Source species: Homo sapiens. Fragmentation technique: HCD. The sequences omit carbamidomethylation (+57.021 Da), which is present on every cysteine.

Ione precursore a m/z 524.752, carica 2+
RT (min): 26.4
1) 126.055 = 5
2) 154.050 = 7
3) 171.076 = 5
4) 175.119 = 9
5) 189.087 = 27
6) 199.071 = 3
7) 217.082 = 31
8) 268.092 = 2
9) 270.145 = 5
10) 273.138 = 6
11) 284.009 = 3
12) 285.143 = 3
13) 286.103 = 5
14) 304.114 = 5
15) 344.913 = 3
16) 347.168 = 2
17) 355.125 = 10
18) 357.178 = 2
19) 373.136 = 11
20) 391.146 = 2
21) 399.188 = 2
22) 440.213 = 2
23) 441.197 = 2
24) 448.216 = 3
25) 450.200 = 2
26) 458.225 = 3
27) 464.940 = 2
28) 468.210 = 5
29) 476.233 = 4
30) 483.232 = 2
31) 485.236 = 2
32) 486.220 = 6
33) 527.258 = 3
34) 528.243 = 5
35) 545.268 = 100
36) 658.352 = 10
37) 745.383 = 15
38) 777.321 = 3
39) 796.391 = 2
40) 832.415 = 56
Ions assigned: 175.119 [y1]; 347.168 [y3]; 448.216 [y4]; 545.268 [y5]; 273.138 [y5 2+]; 658.352 [y6]; 745.383 [y7]; 832.415 [y8]; 217.082 [b2]; 304.114 [b3]; 391.146 [b4]; 527.258 [y5-H2O]; 528.243 [y5-NH3]; 199.071 [b2-H2O]; 286.103 [b3-H2O]; 373.136 [b4-H2O]; 486.220 [b5-H2O]; 189.087 [a2]
Peptide matches:
* SESSLPTGDR - 99%
PTMs: none; Molecular formula: C41H69N13O19; Calculated monoisotopic mass: 1047.4833 Da; Intensity explained: 80%; Bonds covered: 7 of 9; Protein match: Speriolin-like protein (SPATC1L, Q9H0A9); Position in protein: 164-173; Residues the ladder does not order: S1-E2, G8-D9